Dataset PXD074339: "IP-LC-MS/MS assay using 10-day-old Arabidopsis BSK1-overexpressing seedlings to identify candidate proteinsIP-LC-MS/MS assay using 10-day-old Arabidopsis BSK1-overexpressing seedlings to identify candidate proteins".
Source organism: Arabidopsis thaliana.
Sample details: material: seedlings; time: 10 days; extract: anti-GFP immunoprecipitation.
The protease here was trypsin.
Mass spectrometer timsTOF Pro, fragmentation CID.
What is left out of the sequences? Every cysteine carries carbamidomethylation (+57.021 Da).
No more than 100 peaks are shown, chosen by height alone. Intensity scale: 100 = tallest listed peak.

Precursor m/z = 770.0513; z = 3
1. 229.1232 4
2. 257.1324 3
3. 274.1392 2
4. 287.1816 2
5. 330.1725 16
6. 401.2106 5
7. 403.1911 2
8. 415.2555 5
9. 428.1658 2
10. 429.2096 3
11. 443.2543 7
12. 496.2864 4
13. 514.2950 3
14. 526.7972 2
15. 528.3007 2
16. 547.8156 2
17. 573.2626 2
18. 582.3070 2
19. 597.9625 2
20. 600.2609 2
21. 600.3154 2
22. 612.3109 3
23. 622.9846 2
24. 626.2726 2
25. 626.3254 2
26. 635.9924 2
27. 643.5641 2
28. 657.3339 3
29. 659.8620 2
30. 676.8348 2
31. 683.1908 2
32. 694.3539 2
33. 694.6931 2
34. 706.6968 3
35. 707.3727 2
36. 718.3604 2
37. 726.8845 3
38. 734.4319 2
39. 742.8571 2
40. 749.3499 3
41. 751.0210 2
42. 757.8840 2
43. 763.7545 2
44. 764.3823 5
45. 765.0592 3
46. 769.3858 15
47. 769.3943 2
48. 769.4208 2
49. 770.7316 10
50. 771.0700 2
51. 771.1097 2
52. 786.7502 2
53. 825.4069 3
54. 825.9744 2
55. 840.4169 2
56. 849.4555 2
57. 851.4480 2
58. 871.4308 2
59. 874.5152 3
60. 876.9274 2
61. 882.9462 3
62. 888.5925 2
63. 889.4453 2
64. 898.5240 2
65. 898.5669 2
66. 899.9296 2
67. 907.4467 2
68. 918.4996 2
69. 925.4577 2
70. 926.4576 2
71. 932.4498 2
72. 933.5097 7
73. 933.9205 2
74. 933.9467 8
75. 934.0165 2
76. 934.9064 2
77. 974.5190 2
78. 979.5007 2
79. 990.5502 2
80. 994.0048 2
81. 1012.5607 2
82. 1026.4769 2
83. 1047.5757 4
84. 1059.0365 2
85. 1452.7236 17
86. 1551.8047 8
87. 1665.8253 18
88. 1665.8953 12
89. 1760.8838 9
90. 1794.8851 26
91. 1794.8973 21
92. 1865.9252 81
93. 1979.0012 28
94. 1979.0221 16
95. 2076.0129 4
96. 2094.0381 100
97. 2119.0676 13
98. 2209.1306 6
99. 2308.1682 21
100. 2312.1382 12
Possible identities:
* TLDIAENVTEYVDEAKRGER (very likely, 90%)
Modified residues: none; Monoisotopic mass: 2307.1343 Da; Precursor mass error: -1.0 ppm; Bonds covered: 7 of 19; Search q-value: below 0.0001; Measured neutral mass: 2307.132 Da
Peaks accounted for: y(12) = 1452.7236 | y(13) = 1551.8047 | y(14) = 1665.8253 | y(15) = 1794.8851 | y(16) = 1865.9252 | y(17) = 1979.0012 | y(18) = 2094.0381 | b(3) = 330.1725 | b(4) = 443.2543 | b(5) = 514.2950 | y(12)-NH3^2 = 718.3604 | y(15)-NH3^2 = 889.4453 | y(18)-H2O = 2076.0129 | b(5)-H2O = 496.2864 | b(18)-H2O^2 = 994.0048 | b(19)-NH3^2 = 1059.0365 | p-NH3^3 = 764.3823 | p = 2308.1682 | int(LD) = 229.1232